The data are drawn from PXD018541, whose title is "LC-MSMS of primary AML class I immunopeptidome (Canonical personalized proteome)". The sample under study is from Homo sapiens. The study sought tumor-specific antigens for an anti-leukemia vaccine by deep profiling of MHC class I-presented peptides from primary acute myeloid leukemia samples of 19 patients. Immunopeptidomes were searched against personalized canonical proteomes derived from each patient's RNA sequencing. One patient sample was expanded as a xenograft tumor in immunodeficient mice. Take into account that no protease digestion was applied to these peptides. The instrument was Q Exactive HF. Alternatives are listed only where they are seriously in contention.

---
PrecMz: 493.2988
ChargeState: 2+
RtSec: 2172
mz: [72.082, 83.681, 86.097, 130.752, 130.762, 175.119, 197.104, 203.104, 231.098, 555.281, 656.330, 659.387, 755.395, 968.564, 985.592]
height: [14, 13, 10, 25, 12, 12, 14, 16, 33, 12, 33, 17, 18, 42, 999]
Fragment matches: 175.119 is y1 +R | 659.387 is y6 | 197.104 is b2-NH3 | 985.592 is prec | 72.082 is immonium V | 86.097 is immonium L/I
Proposed sequence: GRIGVITNR
Confidence: 0.90
Could also be: none in contention
Modified residues: none
Molecular formula: C41H76N16O12
Calculated mass: 984.5829 Da
Precursor error: +0.2 ppm
Matched intensity: 84%
Bonds covered: 2 of 8
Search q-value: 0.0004
Protein: Small ribosomal subunit protein eS4, X isoform (RPS4X, P62701)
Organism: Homo sapiens
Order not fixed by the main ion series: G1-I3, G4-N8